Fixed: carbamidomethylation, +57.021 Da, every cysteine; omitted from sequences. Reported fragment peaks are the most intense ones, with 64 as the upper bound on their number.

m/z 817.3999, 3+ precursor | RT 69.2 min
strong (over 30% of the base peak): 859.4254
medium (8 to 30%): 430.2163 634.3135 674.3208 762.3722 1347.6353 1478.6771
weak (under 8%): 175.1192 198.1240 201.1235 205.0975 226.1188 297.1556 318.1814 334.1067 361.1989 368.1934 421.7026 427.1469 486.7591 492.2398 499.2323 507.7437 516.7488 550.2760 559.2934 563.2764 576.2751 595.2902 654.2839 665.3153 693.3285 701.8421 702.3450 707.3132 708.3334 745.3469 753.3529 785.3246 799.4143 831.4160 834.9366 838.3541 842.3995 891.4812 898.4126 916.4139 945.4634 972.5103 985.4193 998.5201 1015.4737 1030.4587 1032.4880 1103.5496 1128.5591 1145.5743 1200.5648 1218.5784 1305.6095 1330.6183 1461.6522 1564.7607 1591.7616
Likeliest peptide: FGLNYVHNSLSDMLPQAAMWR (almost certain)
Molecular formula: C110H164N30O30S2
Calculated monoisotopic mass: 2449.1671 Da
Precursor error: +4.4 ppm
Matched intensity: 86%
Neutral mass: 2449.178 Da
Annotated peaks: y(1) = 175.12; internal PQ-CO = 198.12; internal SL = 201.12; b(2) = 205.10; internal PQ = 226.12; internal PQA = 297.16; b(3) = 318.18; internal SDM = 334.11; y(2) = 361.20; internal PQAA = 368.19; y(7)-NH3 2+ = 421.70; y(7) 2+ = 430.22; y(8) 2+ = 486.76; y(3) = 492.24; internal PQAAM = 499.23; b(9)-H2O 2+ = 507.74; b(9) 2+ = 516.75; y(4) = 563.28; b(5) = 595.29; y(5) = 634.31; b(12)-H2O 2+ = 665.32; b(12) 2+ = 674.32; y(6)-NH3 = 745.35; y(6) = 762.37; b(7) = 831.42; y(7)-NH3 = 842.40; y(7) = 859.43; b(8) = 945.46; y(8) = 972.51; b(9)-NH3 = 1015.47; b(9) = 1032.49; y(9) = 1103.55; b(10)-NH3 = 1128.56; b(10) = 1145.57; y(10)-H2O = 1200.56; y(10) = 1218.58; y(11) = 1305.61; b(12)-NH3 = 1330.62; b(12) = 1347.64; b(13)-NH3 = 1461.65; b(13) = 1478.68; b(14) = 1591.76

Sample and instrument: Derived from Photorhabdus laumondii. Digestion of the proteins employed trypsin. Instrument used: Q Exactive.